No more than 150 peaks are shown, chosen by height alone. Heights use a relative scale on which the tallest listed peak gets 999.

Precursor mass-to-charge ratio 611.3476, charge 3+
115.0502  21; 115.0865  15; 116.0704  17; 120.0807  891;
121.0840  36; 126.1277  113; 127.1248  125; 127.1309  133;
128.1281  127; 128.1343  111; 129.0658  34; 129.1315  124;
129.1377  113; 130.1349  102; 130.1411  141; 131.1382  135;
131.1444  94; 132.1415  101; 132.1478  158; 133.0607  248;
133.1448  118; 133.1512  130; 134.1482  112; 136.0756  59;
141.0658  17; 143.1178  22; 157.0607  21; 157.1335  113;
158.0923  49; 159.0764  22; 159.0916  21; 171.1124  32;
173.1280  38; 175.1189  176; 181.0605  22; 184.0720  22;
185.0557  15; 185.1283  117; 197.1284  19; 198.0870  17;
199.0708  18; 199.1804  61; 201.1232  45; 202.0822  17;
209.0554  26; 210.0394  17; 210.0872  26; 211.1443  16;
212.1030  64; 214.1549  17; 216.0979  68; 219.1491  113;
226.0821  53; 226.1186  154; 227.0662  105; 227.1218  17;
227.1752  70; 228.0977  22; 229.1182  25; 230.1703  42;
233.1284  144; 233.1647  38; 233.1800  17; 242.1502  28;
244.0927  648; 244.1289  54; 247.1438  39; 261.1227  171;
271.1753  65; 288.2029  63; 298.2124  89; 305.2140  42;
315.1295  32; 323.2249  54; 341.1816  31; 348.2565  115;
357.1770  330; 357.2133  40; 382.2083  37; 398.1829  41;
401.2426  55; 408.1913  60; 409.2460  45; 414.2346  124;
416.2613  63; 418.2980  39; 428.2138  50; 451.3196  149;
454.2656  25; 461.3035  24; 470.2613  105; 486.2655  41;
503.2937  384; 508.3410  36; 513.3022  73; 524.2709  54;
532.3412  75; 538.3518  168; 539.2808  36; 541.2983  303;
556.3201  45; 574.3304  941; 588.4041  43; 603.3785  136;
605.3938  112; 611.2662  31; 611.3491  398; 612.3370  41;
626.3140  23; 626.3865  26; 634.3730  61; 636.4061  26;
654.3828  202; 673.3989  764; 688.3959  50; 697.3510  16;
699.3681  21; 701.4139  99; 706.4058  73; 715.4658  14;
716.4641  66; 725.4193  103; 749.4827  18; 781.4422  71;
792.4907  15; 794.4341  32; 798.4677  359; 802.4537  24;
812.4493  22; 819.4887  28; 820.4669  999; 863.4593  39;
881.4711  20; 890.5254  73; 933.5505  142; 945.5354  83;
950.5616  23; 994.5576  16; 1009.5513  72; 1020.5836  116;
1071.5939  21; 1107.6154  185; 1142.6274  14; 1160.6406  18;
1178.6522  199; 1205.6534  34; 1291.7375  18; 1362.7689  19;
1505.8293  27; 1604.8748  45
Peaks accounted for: y1 +R at 175.1189, y2 +L at 288.2029, y3 +Q at 416.2613, y4 +S at 503.2937, y5 +A at 574.3304, y6 +V at 673.3989, y7 +F at 820.4669, y8 +L at 933.5505, y9 +S at 1020.5836, y10 +S at 1107.6154, y11 +A at 1178.6522, y12 +I at 1291.7375, y13 +A at 1362.7689, b2 +DQ at 244.0927, b3 +L at 357.1770, b4 +L at 470.2613, b5 +A at 541.2983, b6 +I at 654.3828, b7 +A at 725.4193, b8 +S at 812.4493, y1-NH3 at 158.0923, y2-NH3 at 271.1753, y4-NH3 at 486.2655, y5-H2O at 556.3201, y7-H2O at 802.4537, y11-H2O at 1160.6406, b2-H2O at 226.0821, b2-NH3 at 227.0662, b5-NH3 at 524.2709, b8-H2O at 794.4341, b9-H2O at 881.4711, b10-H2O at 994.5576, a2 at 216.0979, a5 at 513.3022, a6 at 626.3865, p³⁺ at 611.3491, internal-AS-H2O at 141.0658, internal-VA-CO at 143.1178, internal-LA-CO at 157.1335, internal-AS at 159.0764, internal-VA at 171.1124, internal-SL-CO at 173.1280, internal-LA at 185.1283, internal-LL-CO at 199.1804, internal-SL at 201.1232, internal-QL-CO at 214.1549, internal-FV-CO at 219.1491, internal-LL at 227.1752, internal-QL at 242.1502, internal-FV at 247.1438, internal-LLA at 298.2124, Imm-F at 120.0807, tag reporter at 126.1277, tag reporter at 127.1248, tag reporter at 127.1309, tag reporter at 128.1281, tag reporter at 128.1343, tag reporter at 129.1315, tag reporter at 129.1377, tag reporter at 130.1349, tag reporter at 130.1411, tag reporter at 131.1382, tag reporter at 131.1444, tag reporter at 132.1415, tag reporter at 132.1478, tag reporter at 133.1448, tag reporter at 133.1512, tag reporter at 134.1482, Imm-F isotope at 121.0840
Sequences that fit: {"DQLLAIASSLFVASQLR": 0.99}
Mods: none; Chemical formula: C82H138N22O25; From protein: Propionyl-CoA carboxylase alpha chain, mitochondrial (Pcca, P14882); Taxon: Rattus norvegicus; Measured neutral mass: 1831.021 Da; Residues whose order the peaks leave open: D1-Q2

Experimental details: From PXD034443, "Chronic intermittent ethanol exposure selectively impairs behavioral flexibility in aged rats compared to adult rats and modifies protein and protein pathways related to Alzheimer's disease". The material is from Rattus norvegicus. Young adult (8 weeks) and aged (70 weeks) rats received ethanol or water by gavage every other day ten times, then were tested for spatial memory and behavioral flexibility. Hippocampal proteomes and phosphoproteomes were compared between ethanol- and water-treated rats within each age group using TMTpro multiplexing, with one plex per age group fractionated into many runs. The sample: material: hippocampus; time: young adult (8 weeks old at start); tmt mix: ethanol gavage and water gavage rats; fraction: 17. Protein cleavage by trypsin. The instrument used was Q Exactive HF.